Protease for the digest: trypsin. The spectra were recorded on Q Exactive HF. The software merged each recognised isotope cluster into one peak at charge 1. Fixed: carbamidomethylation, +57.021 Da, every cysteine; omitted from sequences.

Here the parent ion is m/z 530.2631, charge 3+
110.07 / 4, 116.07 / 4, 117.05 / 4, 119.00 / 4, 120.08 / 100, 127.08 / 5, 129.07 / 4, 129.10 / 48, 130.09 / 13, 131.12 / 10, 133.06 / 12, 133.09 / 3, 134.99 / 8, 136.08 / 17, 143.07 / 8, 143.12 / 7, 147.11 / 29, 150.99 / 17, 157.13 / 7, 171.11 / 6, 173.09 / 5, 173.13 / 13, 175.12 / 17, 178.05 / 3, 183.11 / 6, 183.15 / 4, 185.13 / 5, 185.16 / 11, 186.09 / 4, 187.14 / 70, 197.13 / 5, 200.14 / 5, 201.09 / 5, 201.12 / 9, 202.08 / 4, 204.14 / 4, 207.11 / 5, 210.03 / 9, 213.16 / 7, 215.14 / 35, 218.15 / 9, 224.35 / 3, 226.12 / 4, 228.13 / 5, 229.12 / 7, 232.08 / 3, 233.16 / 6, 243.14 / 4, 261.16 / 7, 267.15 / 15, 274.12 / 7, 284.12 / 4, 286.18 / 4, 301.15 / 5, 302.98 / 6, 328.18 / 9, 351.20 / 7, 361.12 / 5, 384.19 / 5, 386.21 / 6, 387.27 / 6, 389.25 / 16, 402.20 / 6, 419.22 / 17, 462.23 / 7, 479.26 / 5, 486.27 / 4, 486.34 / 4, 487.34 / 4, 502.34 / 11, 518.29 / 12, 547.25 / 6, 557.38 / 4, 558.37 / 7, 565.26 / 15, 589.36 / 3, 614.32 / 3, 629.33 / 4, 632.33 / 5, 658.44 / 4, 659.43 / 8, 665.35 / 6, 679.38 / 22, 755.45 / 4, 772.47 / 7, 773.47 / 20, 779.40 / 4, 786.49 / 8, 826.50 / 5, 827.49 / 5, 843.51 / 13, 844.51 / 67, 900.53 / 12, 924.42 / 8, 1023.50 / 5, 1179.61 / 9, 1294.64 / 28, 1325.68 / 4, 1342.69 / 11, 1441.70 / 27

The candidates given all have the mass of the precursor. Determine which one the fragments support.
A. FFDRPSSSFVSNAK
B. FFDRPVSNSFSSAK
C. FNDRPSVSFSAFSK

A; FFDRPSSSFVSNAK. b and y ions that find a matching peak: 10 for A, 6 for B and 2 for C.

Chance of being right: 0.99
Assignments: Imm-F (120.08), y1-H2O (129.10), y1-NH3 (130.09), y1 (147.11), y2-H2O (200.14), y2-NH3 (201.12), y2 (218.15), a2 (267.15), int VSN (301.15), y4-NH3 (402.20), y4 (419.22), y5 (518.29), y6 (665.35), b8 (924.42), y10 (1023.50), y11 (1179.61), y12 (1294.64), y13 (1441.70)